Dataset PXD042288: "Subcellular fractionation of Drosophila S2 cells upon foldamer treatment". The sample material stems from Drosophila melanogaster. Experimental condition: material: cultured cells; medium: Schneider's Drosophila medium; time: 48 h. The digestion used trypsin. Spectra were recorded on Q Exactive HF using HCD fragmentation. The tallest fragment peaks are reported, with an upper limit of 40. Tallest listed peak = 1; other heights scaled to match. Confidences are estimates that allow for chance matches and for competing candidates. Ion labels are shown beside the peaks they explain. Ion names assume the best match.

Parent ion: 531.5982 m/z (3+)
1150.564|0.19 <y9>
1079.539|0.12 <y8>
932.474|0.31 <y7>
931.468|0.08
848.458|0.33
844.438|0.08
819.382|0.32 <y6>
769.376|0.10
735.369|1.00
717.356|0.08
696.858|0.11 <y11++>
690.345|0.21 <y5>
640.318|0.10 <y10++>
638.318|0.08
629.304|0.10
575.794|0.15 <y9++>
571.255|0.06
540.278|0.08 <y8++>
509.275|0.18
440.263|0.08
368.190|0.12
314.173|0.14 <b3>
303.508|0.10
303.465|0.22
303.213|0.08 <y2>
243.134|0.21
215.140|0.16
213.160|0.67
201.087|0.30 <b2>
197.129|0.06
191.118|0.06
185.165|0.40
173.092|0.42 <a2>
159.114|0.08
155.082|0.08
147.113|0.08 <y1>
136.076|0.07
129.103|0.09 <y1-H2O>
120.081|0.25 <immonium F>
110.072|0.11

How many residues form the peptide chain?
The peptide is 13 residues long.

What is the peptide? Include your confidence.
AELEAFLEEEERK
P(correct): 99%
Another precursor seems to contribute: VLLPEFGGTK (2+, m/z 530.81): b2 213.160, y5 509.275, y6 638.318, y7 735.369, y8 848.458